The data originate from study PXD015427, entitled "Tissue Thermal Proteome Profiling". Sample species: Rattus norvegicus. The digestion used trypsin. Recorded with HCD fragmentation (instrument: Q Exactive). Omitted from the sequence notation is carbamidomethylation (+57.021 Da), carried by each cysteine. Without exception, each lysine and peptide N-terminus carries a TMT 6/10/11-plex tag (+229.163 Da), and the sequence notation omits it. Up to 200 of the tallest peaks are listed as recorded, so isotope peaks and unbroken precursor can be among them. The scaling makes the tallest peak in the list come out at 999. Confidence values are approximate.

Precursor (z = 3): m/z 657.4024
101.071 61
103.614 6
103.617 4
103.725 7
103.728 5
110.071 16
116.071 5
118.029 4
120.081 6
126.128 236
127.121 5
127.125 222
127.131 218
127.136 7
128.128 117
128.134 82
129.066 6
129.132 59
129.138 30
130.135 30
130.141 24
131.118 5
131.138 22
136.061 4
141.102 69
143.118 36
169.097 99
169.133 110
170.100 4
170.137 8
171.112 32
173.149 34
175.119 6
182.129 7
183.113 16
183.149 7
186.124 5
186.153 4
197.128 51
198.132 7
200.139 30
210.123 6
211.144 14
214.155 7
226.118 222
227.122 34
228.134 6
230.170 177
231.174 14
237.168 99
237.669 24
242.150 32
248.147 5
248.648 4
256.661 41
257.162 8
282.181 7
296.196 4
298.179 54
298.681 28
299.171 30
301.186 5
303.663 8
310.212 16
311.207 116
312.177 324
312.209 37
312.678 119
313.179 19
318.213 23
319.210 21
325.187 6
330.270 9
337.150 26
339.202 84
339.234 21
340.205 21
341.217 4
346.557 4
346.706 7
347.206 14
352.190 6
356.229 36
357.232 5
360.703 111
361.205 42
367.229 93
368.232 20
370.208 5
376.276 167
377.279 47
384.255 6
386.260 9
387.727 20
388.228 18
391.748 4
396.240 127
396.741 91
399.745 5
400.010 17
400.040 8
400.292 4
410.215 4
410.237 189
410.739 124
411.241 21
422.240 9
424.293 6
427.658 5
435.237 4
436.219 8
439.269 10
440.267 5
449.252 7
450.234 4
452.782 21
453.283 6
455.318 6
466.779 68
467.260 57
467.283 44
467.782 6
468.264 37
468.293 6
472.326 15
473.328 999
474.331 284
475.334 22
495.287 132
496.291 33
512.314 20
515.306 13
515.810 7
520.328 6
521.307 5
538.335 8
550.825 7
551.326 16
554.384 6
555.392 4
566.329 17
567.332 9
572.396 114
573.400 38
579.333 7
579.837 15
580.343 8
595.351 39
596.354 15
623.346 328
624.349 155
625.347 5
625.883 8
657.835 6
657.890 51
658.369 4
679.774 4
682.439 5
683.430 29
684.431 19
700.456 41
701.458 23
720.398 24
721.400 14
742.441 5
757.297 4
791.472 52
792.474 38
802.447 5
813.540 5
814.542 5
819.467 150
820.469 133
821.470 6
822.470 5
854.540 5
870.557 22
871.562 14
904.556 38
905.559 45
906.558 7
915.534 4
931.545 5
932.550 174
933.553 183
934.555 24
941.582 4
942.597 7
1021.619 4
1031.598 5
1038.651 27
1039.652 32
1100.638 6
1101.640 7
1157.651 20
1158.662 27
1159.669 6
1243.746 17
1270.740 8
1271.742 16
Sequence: HQQPVLPAGLQVPK
Reliability: high, 99%
Other possibilities: none
Calculated mass: 1969.1879 Da | Mass error: -1.3 ppm | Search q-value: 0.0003 | Order taken from the database: none
Fragment matches:
| m/z | ion |
|---|---|
| 473.328 | y_2 |
| 623.346 | b_3 |
| 312.177 | b_3 2+ |
| 474.331 | y_2 isotope |
| 126.128 | tag reporter |
| 127.125 | tag reporter |
| 226.118 | int(QP) |
| 127.131 | tag reporter |
| 410.237 | b_5 2+ |
| 933.553 | b_6 isotope |
| 230.170 | whole tag |
| 932.550 | b_6 |
| 376.276 | y_1 |
| 624.349 | b_3 isotope |
| 819.467 | b_5 |
| 820.469 | b_5 isotope |
| 495.287 | b_2 |
| 410.739 | b_5 2+ isotope |
| 312.678 | b_3 2+ isotope |
| 128.128 | tag reporter |
| 572.396 | y_3 |
| 360.703 | b_4 2+ |
| 169.133 | int(PV-CO) |
| 169.097 | int(PA) |
| 237.168 | y_2 2+ |
| 367.229 | b_1 |
| 339.202 | int(LPAG) |
| 128.134 | tag reporter |
| 141.102 | int(PA-CO) |
| 466.779 | b_6 2+ |
| 101.071 | Q immonium |
| 129.132 | tag reporter |
| 467.260 | int(PAGLQ) |
| 791.472 | a_5 |
| 197.128 | int(PV) |
| 377.279 | y_1 isotope |
| 467.283 | b_6 2+ isotope |
| 361.205 | b_4 2+ isotope |
| 700.456 | y_4 |
| 595.351 | a_3 |
| 792.474 | a_5 isotope |
| 904.556 | a_6 |
| 573.400 | y_3 isotope |
| 468.264 | int(PAGLQ) isotope |
| 143.118 | int(GL-CO) |
| 227.122 | int(QP) isotope |
| 496.291 | b_2 isotope |
| 171.112 | int(GL) |
| 242.150 | int(LQ) |
| 1039.652 | y_8 isotope |
| 130.135 | tag reporter |
| 200.139 | int(QV-CO) |
| 129.138 | tag reporter |
| 299.171 | int(GLQ) |
| 683.430 | y_4-NH3 |
| 1038.651 | y_8 |
| 237.669 | y_2 2+ isotope |
| 130.141 | tag reporter |
| 934.555 | b_6 2nd isotope |
| 720.398 | b_4 |
| 701.458 | y_4 isotope |
| 475.334 | y_2 2nd isotope |
| 870.557 | y_6 |
| 131.138 | tag reporter |
| 411.241 | b_5 2+ 2nd isotope |
| 339.234 | a_1 |
| 340.205 | int(LPAG) isotope |
| 368.232 | b_1 isotope |
| 313.179 | b_3 2+ 2nd isotope |
| 684.431 | y_4-NH3 isotope |
| 566.329 | int(PAGLQV) |
| 110.071 | H immonium |
| 310.212 | int(PVL) |
| 596.354 | a_3 isotope |
| 871.562 | y_6 isotope |
| 211.144 | int(LP) |
| 721.400 | b_4 isotope |
| 231.174 | whole tag isotope |
| 515.306 | b_7 2+ |
| 567.332 | int(PAGLQV) isotope |
| 1270.740 | b_10 |
| 170.137 | int(PV-CO) isotope |
| 303.663 | b_3-NH3 2+ |
| 1101.640 | b_8 isotope |
| 183.149 | int(LP-CO) |
| 579.333 | b_9 2+ |
| 282.181 | int(LPA) |
| 198.132 | int(PV) isotope |
| 127.136 | tag reporter |
| 214.155 | int(LQ-CO) |
| 550.825 | b_8 2+ |
| 515.810 | b_7 2+ isotope |
| 228.134 | int(QV) |
| 455.318 | y_2-H2O |
| 1100.638 | b_8 |
| 325.187 | int(QPV) |
| 554.384 | y_3-H2O |
| 467.782 | b_6 2+ 2nd isotope |
| 129.066 | int(AG) |
| 821.470 | b_5 2nd isotope |
| 352.190 | b_4-NH3 2+ |
| 248.147 | b_2 2+ |
| 370.208 | int(AGLQ) |
| 625.347 | b_3 2nd isotope |
| 682.439 | y_4-H2O |
| 822.470 | b_5 3rd isotope |
| 127.121 | tag reporter |
| 813.540 | y_5 |
| 802.447 | b_5-NH3 |
| 555.392 | y_3-H2O isotope |
| 341.217 | int(LQV) |
| 170.100 | int(PA) isotope |
| 1021.619 | y_8-NH3 |